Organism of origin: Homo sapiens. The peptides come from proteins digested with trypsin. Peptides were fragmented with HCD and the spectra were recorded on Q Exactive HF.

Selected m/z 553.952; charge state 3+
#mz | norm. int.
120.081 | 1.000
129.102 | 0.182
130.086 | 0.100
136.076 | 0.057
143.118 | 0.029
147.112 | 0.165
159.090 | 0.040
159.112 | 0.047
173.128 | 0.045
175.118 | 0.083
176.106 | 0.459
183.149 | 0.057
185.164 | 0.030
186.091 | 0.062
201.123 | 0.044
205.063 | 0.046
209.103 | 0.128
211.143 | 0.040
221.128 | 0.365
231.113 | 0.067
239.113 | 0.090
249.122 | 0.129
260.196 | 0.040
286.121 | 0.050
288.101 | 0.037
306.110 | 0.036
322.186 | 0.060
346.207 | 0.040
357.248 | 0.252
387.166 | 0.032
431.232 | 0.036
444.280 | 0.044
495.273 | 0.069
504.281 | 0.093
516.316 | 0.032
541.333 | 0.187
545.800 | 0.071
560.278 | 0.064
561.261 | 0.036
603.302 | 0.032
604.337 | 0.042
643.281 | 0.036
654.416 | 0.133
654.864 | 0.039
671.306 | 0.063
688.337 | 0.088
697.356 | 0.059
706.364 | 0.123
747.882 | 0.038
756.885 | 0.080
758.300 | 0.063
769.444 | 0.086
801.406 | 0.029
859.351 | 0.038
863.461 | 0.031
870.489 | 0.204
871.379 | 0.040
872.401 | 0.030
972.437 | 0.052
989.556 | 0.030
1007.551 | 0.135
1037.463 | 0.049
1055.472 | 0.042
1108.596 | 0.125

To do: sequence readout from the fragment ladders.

The uncharged mass of the precursor at m/z 553.952 (3+) is 1658.834 Da.

With water plus a proton (19.018) as the starting point, the y ladder from the C-terminus reads:
y1 147.112: +128.094 = K
y2 260.196: +113.084 = L/I
y3 357.248: +97.052 = P
y4 444.280: +87.032 = S
y5 541.333: +97.053 = P
y6 654.416: +113.083 = L/I
y7 769.444: +115.028 = D
y8 870.489: +101.045 = T
y9 1007.551: +137.062 = H
y10 1108.596: +101.045 = T
From the last y ion up to MH+: 551.25 = a gap, not read here

These singly charged ions give only part of the sequence: {551.25}THTDLPSPLK. Each L may be isoleucine.

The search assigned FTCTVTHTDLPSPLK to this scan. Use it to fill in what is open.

The gap of 551.25 is FTCTV, calculated 551.241.
Its calculated mass is 1658.834 Da, and the precursor gives 1658.834.

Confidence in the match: high, 99%
Peak labels: 120.081 = immonium F | 129.102 = y1-H2O | 130.086 = y1-NH3 | 147.112 = y1 | 173.128 = internal TV-CO | 183.149 = internal LP-CO | 201.123 = internal TV | 205.063 = internal TC | 211.143 = internal LP | 221.128 = a2 | 231.113 = b2-H2O | 239.113 = internal TH | 249.122 = b2 | 260.196 = y2 | 288.101 = internal TCT-H2O | 306.110 = internal TCT | 357.248 = y3 | 444.280 = y4 | 495.273 = y9-H2O++ | 504.281 = y9++ | 541.333 = y5 | 545.800 = y10-H2O++ | 604.337 = y11++ | 654.416 = y6 | 654.864 = y12++ | 697.356 = y13-H2O++ | 706.364 = y13++ | 747.882 = y14-H2O++ | 756.885 = y14++ | 769.444 = y7 | 870.489 = y8 | 1007.551 = y9 | 1108.596 = y10